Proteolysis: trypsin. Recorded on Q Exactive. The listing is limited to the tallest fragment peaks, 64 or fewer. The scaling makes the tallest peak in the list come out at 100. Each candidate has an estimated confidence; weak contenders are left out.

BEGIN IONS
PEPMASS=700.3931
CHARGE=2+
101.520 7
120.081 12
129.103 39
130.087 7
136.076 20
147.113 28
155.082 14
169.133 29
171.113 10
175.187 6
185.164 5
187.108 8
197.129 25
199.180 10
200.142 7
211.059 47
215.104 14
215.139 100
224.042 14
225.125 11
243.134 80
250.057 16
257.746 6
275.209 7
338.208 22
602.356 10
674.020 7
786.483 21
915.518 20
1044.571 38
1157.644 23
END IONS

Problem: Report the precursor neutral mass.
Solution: Result 1398.772 Da; calc: (m/z − 1.00728) × 2.

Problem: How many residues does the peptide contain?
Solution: 12 residues in total.

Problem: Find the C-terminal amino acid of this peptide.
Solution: Lysine, i.e. K.

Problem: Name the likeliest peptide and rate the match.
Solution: EILEEALQQAKK
Probability: 0.99

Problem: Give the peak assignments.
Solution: 215.14 a(2) | 243.13 b(2) | 129.10 y(1)-H2O | 1044.57 y(9) | 147.11 y(1) | 1157.64 y(10) | 338.21 b(3)-H2O | 786.48 y(7) | 915.52 y(8) | 225.13 b(2)-H2O | 602.36 y(5) | 275.21 y(2) | 130.09 y(1)-NH3

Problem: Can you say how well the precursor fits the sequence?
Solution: The theoretical m/z is 700.3932, which gives an error of -0.1 ppm.

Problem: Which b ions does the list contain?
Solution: b2.

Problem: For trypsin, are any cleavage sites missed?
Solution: 1, namely after K11.

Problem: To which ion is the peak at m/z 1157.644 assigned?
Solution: The ion y(10) accounts for m/z 1157.644: the last 10 residues (LEEALQQAKK), charge 1+.